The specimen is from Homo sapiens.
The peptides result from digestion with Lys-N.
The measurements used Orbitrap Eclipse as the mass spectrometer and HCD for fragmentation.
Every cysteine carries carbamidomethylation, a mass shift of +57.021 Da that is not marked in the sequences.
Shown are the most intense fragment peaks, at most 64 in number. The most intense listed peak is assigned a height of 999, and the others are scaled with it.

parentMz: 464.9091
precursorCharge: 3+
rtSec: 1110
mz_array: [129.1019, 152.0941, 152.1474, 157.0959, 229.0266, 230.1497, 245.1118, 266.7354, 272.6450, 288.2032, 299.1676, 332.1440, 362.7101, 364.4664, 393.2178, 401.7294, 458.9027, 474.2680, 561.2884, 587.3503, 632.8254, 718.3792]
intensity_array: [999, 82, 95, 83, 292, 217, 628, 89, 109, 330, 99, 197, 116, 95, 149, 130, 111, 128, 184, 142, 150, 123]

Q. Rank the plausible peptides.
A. KKCDHHIADLR - firm

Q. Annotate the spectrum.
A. y2+ 288.2032, y4+ 474.2680, y5+ 587.3503, y6++ 362.7101, y10++ 632.8254, b2++ 129.1019, precursor-H2O+++ 458.9027